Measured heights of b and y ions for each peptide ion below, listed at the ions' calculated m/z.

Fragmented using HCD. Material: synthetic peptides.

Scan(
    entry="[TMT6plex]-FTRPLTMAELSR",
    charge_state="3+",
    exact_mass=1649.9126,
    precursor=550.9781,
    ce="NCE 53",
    peaks=[(175.119,100.0,"y1"),(377.239,72.0,"b1"),(375.235,35.0,"y3"),(478.286,34.0,"b2"),(262.151,19.0,"y2"),(575.315,18.0,"y5"),(473.290,13.0,"b6²⁺"),(706.355,12.0,"y6"),(807.403,9.0,"y7"),(1017.540,9.0,"y9"),(317.697,8.0,"b3²⁺"),(504.278,8.0,"y4"),(538.810,8.0,"b7²⁺"),(574.328,8.0,"b8²⁺"),(920.487,8.0,"y8"),(422.766,5.0,"b5²⁺"),(366.224,3.0,"b4²⁺"),(634.387,3.0,"b3")]
)

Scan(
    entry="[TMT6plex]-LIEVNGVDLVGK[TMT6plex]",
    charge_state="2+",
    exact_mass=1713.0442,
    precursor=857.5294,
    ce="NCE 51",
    peaks=[(343.254,100.0,"b1"),(585.381,47.0,"b3"),(456.338,38.0,"b2"),(433.297,20.0,"y2"),(376.276,9.0,"y1"),(684.449,8.0,"b4"),(532.366,7.0,"y3"),(798.492,5.0,"b5"),(645.450,4.0,"y4"),(855.514,4.0,"b6"),(1069.609,2.0,"b8"),(760.477,1.0,"y5")]
)

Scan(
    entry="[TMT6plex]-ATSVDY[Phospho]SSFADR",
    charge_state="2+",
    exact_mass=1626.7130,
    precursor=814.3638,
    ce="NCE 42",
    peaks=[(175.119,100.0,"y1"),(703.382,35.0,"b5"),(301.207,33.0,"b1"),(489.287,20.0,"b3"),(402.255,17.0,"b2"),(290.146,12.0,"y2"),(361.183,12.0,"y3"),(588.355,12.0,"b4"),(925.345,11.0,"y7"),(508.251,8.0,"y4"),(595.283,4.0,"y5"),(682.315,4.0,"y6"),(946.412,3.0,"b6"),(1033.444,2.0,"b7"),(1226.473,2.0,"y10"),(1327.520,2.0,"y11"),(1453.609,2.0,"b11"),(1120.476,1.0,"b8"),(1139.441,1.0,"y9")]
)

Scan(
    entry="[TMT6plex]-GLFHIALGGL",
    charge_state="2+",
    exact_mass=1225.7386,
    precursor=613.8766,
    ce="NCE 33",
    peaks=[(434.766,100.0,"b6²⁺"),(399.247,56.0,"b5²⁺"),(684.403,27.0,"b4"),(491.308,16.0,"b7²⁺"),(547.344,16.0,"b3"),(519.819,13.0,"b8²⁺"),(548.329,11.0,"b9²⁺"),(797.487,7.0,"b5"),(246.145,6.0,"y3"),(359.229,5.0,"y4"),(868.524,5.0,"b6"),(430.266,4.0,"y5"),(189.123,3.0,"y2"),(132.102,2.0,"y1"),(400.276,2.0,"b2"),(543.350,2.0,"y6")]
)